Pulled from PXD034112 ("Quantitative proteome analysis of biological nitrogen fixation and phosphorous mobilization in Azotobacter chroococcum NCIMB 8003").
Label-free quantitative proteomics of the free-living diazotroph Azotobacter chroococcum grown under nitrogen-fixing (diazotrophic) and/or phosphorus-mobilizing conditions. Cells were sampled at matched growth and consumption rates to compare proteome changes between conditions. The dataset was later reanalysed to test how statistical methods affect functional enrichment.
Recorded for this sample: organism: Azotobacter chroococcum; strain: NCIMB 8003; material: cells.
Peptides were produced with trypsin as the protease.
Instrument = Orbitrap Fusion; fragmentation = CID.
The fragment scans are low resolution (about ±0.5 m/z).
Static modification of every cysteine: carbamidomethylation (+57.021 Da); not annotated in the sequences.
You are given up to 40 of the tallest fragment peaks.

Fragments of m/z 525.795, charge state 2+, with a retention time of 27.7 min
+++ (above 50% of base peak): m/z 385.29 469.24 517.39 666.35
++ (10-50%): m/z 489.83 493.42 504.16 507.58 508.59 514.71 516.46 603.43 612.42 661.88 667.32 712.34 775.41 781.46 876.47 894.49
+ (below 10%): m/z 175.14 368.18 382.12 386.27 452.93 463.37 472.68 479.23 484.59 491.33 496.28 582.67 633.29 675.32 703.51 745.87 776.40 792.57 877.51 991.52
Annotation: 175.14: y1 +R, 666.35: y5, 781.46: y6 +D, 894.49: y7 +I, 385.29: b3 +RID, 612.42: b5 +VQ, 775.41: b6 +Y, 876.47: b7 +T, 368.18: b3-NH3, 516.46: precursor-H2O++, 386.27: b3 13C, 667.32: y5 13C
Rank 1: RIDVQYTR, 99%
Formula: C45H75N15O14 | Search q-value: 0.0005 | Precursor neutral mass: 1049.575 Da | Order taken from the database: V4-Q5